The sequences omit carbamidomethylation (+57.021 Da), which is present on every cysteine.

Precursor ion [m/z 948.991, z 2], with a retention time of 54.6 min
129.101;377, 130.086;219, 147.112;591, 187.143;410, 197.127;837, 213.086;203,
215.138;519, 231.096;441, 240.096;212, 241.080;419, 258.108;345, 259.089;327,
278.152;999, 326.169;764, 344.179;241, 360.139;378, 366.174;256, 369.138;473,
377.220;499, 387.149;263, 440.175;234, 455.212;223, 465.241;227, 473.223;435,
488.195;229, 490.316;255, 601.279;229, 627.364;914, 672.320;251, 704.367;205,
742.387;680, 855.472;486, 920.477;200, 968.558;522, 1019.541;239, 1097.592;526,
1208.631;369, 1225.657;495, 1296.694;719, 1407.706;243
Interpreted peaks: {"y1 +K": 147.112, "y2 +M": 278.152, "y3 +V": 377.220, "y5 +HL": 627.364, "y6 +D": 742.387, "y7 +I": 855.472, "y8 +L": 968.558, "y9 +E": 1097.592, "y10 +Q": 1225.657, "y11 +A": 1296.694, "b2 +LT": 215.138, "b3 +E": 344.179, "b4 +E": 473.223, "b5 +Q": 601.279, "b6 +A": 672.320, "y1-H2O": 129.101, "y1-NH3": 130.086, "y10-NH3": 1208.631, "y12-NH3 2+": 704.367, "b2-H2O": 197.127, "b3-H2O": 326.169, "b4-H2O": 455.212, "a2": 187.143, "internal-TE-H2O": 213.086, "internal-TE": 231.096, "internal-EQ-H2O": 240.096, "internal-EE-H2O": 241.080, "internal-EQ": 258.108, "internal-EE": 259.089, "internal-TEE": 360.139, "internal-IDH": 366.174, "internal-EEQ-H2O": 369.138, "internal-EEQ": 387.149, "internal-DHLV": 465.241, "internal-TEEQ": 488.195}
Peptide call: LTEEQAQELIDHLVMK (confident, 99%)
Elemental formula: C82H137N21O28S
Monoisotopic mass: 1895.9663 Da
Explained intensity: 93%
Measured neutral mass: 1895.967 Da

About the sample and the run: The digest was prepared with trypsin. Acquisition instrument: Q Exactive HF-X.